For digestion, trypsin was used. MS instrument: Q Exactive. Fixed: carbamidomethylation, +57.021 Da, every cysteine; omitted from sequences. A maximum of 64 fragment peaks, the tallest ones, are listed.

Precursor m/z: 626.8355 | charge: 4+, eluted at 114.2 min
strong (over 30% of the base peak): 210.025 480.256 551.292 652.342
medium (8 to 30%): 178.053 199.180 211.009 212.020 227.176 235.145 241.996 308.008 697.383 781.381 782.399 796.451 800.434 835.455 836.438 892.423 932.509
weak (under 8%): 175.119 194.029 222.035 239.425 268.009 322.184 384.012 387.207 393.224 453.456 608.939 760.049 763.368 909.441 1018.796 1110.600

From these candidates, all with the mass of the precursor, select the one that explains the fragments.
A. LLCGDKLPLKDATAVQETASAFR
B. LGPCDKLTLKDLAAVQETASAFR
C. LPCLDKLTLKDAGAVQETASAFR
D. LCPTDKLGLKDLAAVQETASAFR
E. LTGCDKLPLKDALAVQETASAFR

Answer: A, LLCGDKLPLKDATAVQETASAFR.

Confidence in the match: very strong, 99%
Assigned peaks: {"y1": 175.119, "a2": 199.180, "b2": 227.176, "y2": 322.184, "b3": 387.207, "y3": 393.224, "y4": 480.256, "y5": 551.292, "y6": 652.342, "y21 3+": 760.049, "y7-H2O": 763.368, "y7": 781.381, "b7": 800.434, "y8-NH3": 892.423, "y8": 909.441}